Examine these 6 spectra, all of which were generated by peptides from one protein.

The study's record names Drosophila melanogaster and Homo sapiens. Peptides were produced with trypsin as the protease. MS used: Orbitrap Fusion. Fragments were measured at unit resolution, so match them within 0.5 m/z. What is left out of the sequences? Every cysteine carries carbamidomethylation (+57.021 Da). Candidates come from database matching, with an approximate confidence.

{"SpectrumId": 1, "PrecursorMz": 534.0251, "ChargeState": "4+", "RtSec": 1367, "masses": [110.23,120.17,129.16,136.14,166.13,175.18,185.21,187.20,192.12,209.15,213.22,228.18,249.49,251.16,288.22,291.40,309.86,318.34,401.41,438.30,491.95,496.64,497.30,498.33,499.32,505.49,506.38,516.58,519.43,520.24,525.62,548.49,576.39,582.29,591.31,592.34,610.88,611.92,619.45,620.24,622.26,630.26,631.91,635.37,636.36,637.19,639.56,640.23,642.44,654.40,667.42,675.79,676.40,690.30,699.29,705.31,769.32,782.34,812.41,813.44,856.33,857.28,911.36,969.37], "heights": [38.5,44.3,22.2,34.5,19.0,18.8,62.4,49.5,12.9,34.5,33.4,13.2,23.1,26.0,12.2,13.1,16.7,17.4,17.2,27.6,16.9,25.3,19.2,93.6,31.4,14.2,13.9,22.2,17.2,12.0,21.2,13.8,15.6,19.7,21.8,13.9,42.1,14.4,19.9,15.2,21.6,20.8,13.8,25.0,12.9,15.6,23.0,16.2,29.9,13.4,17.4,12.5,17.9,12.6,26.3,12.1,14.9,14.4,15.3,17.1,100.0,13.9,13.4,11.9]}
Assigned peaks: 175.18 (y1 +R), 288.22 (y2 +L), 401.41 (y3 +L), 498.33 (y4 +P), 635.37 (y5 +H), 782.34 (y6 +F), 491.95 (y8^2 +SL), 548.49 (y9^2 +L), 209.15 (b2 +AH), 438.30 (b7^2), 576.39 (b9^2 +YL), 676.40 (b11^2 +SL), 610.88 (b10-H2O^2), 318.34 (y5^2 or a3), 110.23 (imm H), 120.17 (imm F), 136.14 (imm Y), 499.32 (y4+i), 636.36 (y5+i)
Likeliest peptide: AHHYHNDYLSLFHPLLR
Certainty: almost certain

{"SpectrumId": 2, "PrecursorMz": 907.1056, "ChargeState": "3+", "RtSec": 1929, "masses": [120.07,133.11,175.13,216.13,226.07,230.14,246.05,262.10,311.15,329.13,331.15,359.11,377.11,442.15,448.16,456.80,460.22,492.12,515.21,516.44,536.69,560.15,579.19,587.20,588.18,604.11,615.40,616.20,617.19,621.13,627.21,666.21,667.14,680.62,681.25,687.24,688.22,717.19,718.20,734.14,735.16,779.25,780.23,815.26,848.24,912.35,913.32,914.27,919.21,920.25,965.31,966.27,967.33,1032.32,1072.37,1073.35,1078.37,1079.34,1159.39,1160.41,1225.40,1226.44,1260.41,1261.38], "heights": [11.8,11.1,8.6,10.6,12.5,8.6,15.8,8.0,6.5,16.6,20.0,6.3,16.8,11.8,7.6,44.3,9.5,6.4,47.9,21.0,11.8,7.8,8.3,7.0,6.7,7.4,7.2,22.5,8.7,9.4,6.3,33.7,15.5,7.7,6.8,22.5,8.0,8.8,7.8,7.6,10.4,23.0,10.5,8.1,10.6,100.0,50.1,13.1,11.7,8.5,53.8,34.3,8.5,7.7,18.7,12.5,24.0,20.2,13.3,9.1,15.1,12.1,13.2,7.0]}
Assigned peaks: 175.13 (y1 +R), 331.15 (y3 +GV), 515.21 (y5 +PS), 616.20 (y6 +T), 687.24 (y7 +A), 815.26 (y8 +Q), 912.35 (y9 +P), 456.80 (y9^2), 1072.37 (y10 +C), 536.69 (y10^2), 1159.39 (y11 +S), 1260.41 (y12 +T), 262.10 (b2 +FN), 377.11 (b3 +D), 492.12 (b4 +D), 621.13 (b5 +E), 311.15 (b5^2), 734.14 (b6 +I), 848.24 (b7 +N), 919.21 (b8 +A), 460.22 (b8^2), 1032.32 (b9 +L), 560.15 (b10^2 +S), 681.25 (b12^2 +QL), 359.11 (b3-H2O), 604.11 (b5-NH3), 717.19 (b6-NH3), 617.19 (y6+i), 688.22 (y7+i), 913.32 (y9+i), 920.25 (b8+i), 1073.35 (y10+i), 1160.41 (y11+i), 1261.38 (y12+i)
Likeliest peptide: FNDDEINALSQLVTSCPQATPSGVR
Certainty: almost certain

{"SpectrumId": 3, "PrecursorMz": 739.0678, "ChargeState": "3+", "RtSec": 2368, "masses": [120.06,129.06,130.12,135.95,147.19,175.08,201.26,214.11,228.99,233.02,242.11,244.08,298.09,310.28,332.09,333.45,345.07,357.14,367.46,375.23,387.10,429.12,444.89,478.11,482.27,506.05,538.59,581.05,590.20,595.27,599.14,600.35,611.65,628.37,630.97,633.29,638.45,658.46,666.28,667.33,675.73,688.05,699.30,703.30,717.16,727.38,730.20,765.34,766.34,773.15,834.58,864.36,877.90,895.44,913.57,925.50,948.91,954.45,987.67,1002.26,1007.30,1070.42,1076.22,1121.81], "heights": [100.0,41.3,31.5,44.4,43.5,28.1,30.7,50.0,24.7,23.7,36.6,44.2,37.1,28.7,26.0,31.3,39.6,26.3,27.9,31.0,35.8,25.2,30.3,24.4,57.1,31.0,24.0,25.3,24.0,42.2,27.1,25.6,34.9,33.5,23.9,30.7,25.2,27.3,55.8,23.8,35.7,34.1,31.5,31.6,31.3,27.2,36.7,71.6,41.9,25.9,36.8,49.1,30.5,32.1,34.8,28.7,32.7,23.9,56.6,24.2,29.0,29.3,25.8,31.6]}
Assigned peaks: 175.08 (y1 +R), 345.07 (y3 +AV), 482.27 (y4 +H), 595.27 (y5 +L), 298.09 (y5^2), 666.28 (y6 +A), 765.34 (y7 +V), 864.36 (y8 +V), 611.65 (y11^2 +TEQ), 987.67 (y17^2), 242.11 (b2 +QL), 538.59 (b9-H2O^2), 214.11 (a2), 590.20 (a5), 120.06 (imm F), 667.33 (y6+i), 766.34 (y7+i)
Likeliest peptide: QLFTQDLFTEQVVALHAVR
Certainty: almost certain

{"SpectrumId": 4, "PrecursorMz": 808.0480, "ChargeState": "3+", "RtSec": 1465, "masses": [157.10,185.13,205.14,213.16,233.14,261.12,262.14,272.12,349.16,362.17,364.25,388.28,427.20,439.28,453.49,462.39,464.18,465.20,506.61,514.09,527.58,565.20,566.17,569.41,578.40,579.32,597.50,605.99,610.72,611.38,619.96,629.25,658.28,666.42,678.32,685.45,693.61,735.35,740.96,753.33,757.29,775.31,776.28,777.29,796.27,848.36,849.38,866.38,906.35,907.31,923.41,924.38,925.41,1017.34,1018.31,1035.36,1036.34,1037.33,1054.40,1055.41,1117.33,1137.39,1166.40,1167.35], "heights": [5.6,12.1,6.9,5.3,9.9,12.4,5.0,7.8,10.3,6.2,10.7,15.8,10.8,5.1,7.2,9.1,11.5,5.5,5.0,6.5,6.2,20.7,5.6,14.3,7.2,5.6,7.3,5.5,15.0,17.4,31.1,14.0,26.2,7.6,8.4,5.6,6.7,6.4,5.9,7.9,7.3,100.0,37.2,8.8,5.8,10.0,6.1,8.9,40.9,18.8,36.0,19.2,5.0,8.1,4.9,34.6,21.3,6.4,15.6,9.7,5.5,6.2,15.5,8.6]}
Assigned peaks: 349.16 (y3 +SDK), 464.18 (y4 +D), 565.20 (y5 +T), 678.32 (y6 +L), 775.31 (y7 +P), 388.28 (y7^2), 906.35 (y8 +M), 1035.36 (y9 +E), 1166.40 (y10 +M), 364.25 (b3 +ILH), 666.42 (b6 +SQS), 753.33 (b7 +S), 866.38 (b8 +L), 923.41 (b9 +G), 462.39 (b9^2), 1054.40 (b10 +M), 578.40 (b11^2 +T), 629.25 (b12^2 +T), 757.29 (y7-H2O), 1017.34 (y9-H2O), 735.35 (b7-H2O), 848.36 (b8-H2O), 569.41 (b11-H2O^2), 619.96 (b12-H2O^2), 566.17 (y5+i), 776.28 (y7+i), 907.31 (y8+i), 924.38 (b9+i), 1018.31 (y9-H2O+i), 1036.34 (y9+i), 1055.41 (b10+i), 1167.35 (y10+i)
Likeliest peptide: ILHSQSSLGMTTMEMPLTDSDK
Certainty: almost certain

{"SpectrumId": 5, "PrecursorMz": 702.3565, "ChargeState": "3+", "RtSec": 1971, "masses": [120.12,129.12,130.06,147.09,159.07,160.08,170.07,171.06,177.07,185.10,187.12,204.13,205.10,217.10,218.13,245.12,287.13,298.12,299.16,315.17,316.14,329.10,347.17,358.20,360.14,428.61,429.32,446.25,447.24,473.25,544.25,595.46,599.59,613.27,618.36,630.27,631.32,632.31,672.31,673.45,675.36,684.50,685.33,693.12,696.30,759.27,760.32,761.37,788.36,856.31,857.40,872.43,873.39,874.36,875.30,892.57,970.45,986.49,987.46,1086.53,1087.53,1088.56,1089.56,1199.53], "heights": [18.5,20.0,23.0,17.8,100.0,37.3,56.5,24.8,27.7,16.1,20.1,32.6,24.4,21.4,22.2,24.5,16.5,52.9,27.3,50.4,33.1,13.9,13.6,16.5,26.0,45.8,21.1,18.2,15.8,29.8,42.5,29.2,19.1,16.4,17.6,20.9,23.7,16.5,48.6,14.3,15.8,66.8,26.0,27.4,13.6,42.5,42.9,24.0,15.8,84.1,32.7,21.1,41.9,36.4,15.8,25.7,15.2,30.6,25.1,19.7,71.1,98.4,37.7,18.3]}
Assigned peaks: 360.14 (y3 +ANR), 473.25 (y4 +L), 544.25 (y5 +A), 672.31 (y6 +Q), 759.27 (y7 +S), 856.31 (y8 +P), 428.61 (y8^2), 970.45 (y9 +N), 245.12 (b2 +LM), 358.20 (b3 +L), 618.36 (b5 +LM[+15.9949]), 675.36 (b6 +G), 788.36 (b7 +L), 873.39 (b16^2), 986.49 (b9-H2O), 217.10 (a2), 696.30 (parent-H2O^3), 673.45 (y6+i), 857.40 (y8+i)
Likeliest peptide: LMLLM[+15.9949]GLSEMNPSQALANR
Certainty: almost certain

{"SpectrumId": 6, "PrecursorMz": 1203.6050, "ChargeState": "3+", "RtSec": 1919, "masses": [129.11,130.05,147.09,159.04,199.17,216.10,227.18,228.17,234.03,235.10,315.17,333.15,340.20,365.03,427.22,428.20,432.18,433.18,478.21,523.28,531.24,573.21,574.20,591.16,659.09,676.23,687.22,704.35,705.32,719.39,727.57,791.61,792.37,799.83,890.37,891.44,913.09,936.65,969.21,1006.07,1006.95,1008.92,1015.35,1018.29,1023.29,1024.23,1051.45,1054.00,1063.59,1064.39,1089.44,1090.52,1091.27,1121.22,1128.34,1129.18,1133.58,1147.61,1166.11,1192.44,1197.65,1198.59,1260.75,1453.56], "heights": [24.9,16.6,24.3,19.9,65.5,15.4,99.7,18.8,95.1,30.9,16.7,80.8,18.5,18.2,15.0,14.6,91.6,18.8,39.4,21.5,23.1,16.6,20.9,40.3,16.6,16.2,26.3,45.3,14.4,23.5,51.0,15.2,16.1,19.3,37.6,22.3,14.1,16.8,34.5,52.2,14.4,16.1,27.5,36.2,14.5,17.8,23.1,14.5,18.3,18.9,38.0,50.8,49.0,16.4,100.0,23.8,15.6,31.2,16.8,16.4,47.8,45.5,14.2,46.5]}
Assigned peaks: 147.09 (y1 +K), 234.03 (y2 +S), 333.15 (y3 +V), 432.18 (y4 +V), 531.24 (y5 +V), 719.39 (y7 +ST), 890.37 (y9 +GN), 1018.29 (y10 +Q), 1089.44 (y11 +A), 727.57 (y14^2 +HNL), 913.09 (y17^2 +LEE), 1006.07 (y18^2 +W), 1063.59 (y19^2 +D), 1121.22 (y20^2 +D), 936.65 (y25^3), 969.21 (y26^3 +P), 1090.52 (y29^3 +SNY), 1128.34 (y30^3 +I), 1166.11 (y31^3 +I), 227.18 (b2 +LI), 340.20 (b3 +I), 427.22 (b4 +S), 704.35 (b6 +NY), 1051.45 (b9 +PHL), 799.83 (b14^2), 1260.75 (b21^2), 216.10 (y2-H2O), 315.17 (y3-H2O), 523.28 (b5-H2O), 687.22 (b6-NH3), 199.17 (a2), 1453.56 (y14 or y26^2), 1197.65 (parent-H2O^3), 159.04 (imm W), 433.18 (y4+i), 705.32 (b6+i), 891.44 (y9+i)
Likeliest peptide: LIISNYPHLSMVDDWLEEHNLAQGNSTVVVSK
Certainty: almost certain

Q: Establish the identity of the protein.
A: Integrator complex subunit 2 (IntS2, Q9VX31, Drosophila melanogaster).

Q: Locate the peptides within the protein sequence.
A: LMLLMGLSEMNPSQALANR (230-248), FNDDEINALSQLVTSCPQATPSGVR (352-376), QLFTQDLFTEQVVALHAVR (468-486), AHHYHNDYLSLFHPLLR (658-674), LIISNYPHLSMVDDWLEEHNLAQGNSTVVVSK (675-706), ILHSQSSLGMTTMEMPLTDSDK (1052-1073).

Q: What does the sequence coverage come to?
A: Of the 1105 residues in the protein, the peptides cover 134, or 12%.